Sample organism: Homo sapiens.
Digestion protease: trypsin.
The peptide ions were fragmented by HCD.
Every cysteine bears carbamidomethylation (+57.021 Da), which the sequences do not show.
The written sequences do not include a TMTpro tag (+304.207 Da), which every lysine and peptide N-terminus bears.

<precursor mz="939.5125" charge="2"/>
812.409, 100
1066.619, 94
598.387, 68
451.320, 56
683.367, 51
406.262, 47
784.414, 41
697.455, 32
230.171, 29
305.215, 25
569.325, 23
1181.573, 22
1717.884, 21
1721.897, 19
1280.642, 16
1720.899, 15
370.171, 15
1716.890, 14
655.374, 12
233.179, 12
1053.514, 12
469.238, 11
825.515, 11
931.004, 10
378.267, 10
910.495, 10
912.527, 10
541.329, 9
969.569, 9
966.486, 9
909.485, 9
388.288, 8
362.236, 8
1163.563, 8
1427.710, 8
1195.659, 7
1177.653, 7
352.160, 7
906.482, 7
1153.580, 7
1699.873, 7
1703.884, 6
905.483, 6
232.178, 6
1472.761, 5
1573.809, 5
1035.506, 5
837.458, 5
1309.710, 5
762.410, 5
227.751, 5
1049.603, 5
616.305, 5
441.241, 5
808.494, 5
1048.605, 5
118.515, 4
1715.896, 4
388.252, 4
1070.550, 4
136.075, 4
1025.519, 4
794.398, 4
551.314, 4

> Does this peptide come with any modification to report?
Modifications to report: none.

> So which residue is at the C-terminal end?
Lysine, K.

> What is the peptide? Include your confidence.
TYNEPGSQVFK (confident, 99%)

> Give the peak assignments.
812.409 (b4), 1066.619 (y7), 598.387 (y2), 451.320 (y1), 683.367 (b3), 406.262 (b1), 784.414 (a4), 697.455 (y3), 305.215 (intact tag), 569.325 (b2), 1181.573 (b8), 1280.642 (b9), 370.171 (int PGSQ), 655.374 (a3), 1053.514 (b7), 469.238 (int PGSQV), 825.515 (y4), 931.004 (prec-17^2+), 378.267 (a1), 541.329 (a2), 969.569 (y6), 966.486 (b6), 1163.563 (b8-18), 1427.710 (b10), 1195.659 (y8), 1177.653 (y8-18), 1153.580 (a8), 1472.761 (y10), 1035.506 (b7-18), 1309.710 (y9), 1049.603 (y7-17), 616.305 (int PGSQVF), 808.494 (y4-17), 1048.605 (y7-18), 136.075 (immonium Y), 1025.519 (a7), 794.398 (b4-18), 551.314 (b2-18)

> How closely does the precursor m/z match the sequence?
The theoretical value, m/z 939.5163, yields a relative error of -4.0 ppm.

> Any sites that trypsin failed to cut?
Missed sites: 0.